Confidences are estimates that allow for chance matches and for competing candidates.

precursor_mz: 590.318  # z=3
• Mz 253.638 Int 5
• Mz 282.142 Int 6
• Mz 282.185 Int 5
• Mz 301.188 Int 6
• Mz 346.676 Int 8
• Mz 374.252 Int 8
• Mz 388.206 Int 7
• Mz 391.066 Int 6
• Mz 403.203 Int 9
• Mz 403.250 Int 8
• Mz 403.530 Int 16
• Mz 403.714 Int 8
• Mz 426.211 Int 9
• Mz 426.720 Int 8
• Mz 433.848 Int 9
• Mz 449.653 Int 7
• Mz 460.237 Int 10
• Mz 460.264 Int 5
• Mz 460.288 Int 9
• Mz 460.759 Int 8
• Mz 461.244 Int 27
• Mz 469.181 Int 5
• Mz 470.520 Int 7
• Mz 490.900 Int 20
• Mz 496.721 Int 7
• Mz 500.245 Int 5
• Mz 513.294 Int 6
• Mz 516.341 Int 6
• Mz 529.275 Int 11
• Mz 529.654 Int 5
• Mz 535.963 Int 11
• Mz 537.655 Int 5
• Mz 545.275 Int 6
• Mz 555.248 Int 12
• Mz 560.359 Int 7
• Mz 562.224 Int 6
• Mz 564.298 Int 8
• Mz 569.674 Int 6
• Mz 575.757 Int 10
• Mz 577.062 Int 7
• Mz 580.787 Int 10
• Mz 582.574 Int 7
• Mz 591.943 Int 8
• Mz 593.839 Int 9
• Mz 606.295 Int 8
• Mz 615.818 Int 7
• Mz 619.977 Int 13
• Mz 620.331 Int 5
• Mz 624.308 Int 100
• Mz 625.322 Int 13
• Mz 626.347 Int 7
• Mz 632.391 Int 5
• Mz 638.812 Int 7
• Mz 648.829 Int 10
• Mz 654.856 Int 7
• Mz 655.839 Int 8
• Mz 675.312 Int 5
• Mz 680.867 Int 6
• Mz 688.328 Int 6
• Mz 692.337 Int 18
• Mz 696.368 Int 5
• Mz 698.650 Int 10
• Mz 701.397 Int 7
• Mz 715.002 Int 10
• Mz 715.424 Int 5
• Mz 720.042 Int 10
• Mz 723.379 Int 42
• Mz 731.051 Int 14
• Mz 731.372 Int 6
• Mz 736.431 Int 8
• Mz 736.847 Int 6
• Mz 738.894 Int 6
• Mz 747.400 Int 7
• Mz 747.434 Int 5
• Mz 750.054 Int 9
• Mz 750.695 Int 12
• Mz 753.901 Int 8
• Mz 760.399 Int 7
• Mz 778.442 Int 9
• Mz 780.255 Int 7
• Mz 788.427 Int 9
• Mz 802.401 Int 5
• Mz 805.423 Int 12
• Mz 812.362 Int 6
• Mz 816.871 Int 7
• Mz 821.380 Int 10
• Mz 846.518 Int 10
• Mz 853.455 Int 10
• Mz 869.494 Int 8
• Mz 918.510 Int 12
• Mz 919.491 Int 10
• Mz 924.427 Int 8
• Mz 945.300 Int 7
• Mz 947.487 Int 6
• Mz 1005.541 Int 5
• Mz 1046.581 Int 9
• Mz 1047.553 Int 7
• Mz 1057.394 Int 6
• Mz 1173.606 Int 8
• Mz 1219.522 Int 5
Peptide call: LYGPNFILQVYSAQR
P(correct): 99%
PTMs: none
Elemental formula: C83H125N21O22
Calculated monoisotopic mass: 1767.9308 Da
Explained intensity: 26%
Cleavages seen: 7 of 14
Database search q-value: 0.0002
Organism: Bos taurus
Precursor neutral mass: 1767.932 Da
Matched peaks: 624.308 y5+; 723.379 y6+; 461.244 y4+; 692.337 b6+; 918.510 b8+; 805.423 b7+; 1046.581 b9+; 606.295 y5-H2O+; 947.487 y8-NH3+; 545.275 b5+; 675.312 b6-NH3+

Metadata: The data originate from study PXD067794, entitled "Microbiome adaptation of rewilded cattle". Organism: Bos taurus. The sample: material: feces; setting: rewilded free-ranging herd, forest and coastal foraging; extract: microbial cell protein, in-gel tryptic digest. The digest was prepared with trypsin. Acquisition instrument: timsTOF Pro.